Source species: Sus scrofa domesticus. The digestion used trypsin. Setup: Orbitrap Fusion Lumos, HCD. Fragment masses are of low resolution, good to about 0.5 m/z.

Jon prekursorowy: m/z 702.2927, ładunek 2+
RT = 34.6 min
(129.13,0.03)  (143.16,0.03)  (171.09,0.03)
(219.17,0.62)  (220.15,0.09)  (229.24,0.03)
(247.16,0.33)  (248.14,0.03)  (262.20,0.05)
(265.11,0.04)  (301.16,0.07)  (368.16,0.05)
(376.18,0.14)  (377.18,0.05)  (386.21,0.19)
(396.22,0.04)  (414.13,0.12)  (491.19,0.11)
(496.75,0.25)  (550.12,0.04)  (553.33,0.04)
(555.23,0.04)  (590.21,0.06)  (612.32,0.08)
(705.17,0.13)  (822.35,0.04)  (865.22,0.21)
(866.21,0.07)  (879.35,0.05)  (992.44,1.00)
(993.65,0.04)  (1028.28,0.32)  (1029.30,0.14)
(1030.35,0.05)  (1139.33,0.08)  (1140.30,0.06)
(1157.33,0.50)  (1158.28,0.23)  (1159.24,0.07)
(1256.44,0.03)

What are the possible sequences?
- FVEYC(cam)DVNDDK (prob. 99%)

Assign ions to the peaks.
a2 = 219.17, y9 = 1157.33, b2 = 247.16, y8 = 1028.28, y9 isotope = 1158.28, y7 = 865.22, b3 = 376.18, y8 isotope = 1029.30, y6 = 705.17, y4 = 491.19, y9-H2O = 1139.33, y7 isotope = 866.21, y5 = 590.21, y2 = 262.20, y1-H2O = 129.13, y10 = 1256.44, b2-H2O = 229.24

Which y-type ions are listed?
y2, y4, y5, y6, y7, y8, y9 and y10.

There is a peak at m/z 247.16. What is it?
Assignment for m/z 247.16: b2, i.e. the first 2 residues (FV), charge 1+.

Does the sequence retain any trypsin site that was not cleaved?
It has none.

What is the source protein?
SPARC related modular calcium binding 2 (A0A8D1ISD6), residues 585 to 595; number of other genes with the same peptide: 20.